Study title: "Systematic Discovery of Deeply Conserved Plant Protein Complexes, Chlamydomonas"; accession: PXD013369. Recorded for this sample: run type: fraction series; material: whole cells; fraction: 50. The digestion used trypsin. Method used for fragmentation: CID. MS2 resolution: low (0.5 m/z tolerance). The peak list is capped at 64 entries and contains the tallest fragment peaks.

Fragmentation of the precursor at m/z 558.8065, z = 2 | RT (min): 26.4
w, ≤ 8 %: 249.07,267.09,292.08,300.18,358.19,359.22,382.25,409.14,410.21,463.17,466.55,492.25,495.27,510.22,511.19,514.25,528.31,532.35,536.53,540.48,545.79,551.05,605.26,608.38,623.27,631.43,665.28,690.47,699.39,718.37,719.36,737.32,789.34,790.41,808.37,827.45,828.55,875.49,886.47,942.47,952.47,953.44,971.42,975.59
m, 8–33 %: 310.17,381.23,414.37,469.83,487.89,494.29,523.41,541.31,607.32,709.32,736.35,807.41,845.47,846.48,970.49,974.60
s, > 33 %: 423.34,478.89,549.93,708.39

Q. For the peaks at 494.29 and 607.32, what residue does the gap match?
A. Gap: 113.03 | Match: leucine or isoleucine (L/I) | Residue mass: 113.08

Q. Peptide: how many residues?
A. It has 10 residues.

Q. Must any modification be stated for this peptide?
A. No modifications to list.

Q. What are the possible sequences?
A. AAEHTLLAYK (prob. 99%)

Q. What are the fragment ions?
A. 292.08 -> y2-H2O; 310.17 -> y2; 381.23 -> y3; 382.25 -> y3+i; 409.14 -> b4; 410.21 -> b4+i; 414.37 -> y7-H2O^2; 423.34 -> y7^2; 478.89 -> y8-H2O^2; 487.89 -> y8^2; 492.25 -> b5-H2O; 494.29 -> y4; 495.27 -> y4+i; 510.22 -> b5; 511.19 -> b5+i; 523.41 -> y9^2; 549.93 -> parent-H2O^2; 605.26 -> b6-H2O; 607.32 -> y5; 608.38 -> y5+i; 623.27 -> b6; 708.39 -> y6; 709.32 -> y6+i; 718.37 -> b7-H2O; 719.36 -> b7-H2O+i; 736.35 -> b7; 737.32 -> b7+i; 789.34 -> b8-H2O; 790.41 -> b8-H2O+i; 807.41 -> b8; 808.37 -> b8+i; 827.45 -> y7-H2O; 828.55 -> y7-H2O+i; 845.47 -> y7; 846.48 -> y7+i; 952.47 -> b9-H2O; 953.44 -> b9-H2O+i; 970.49 -> b9; 971.42 -> b9+i; 974.60 -> y8; 975.59 -> y8+i

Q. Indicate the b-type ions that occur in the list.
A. b4, b5, b6, b7, b8 and b9.

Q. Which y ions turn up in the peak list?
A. y2, y3, y4, y5, y6, y7, y8 and y9.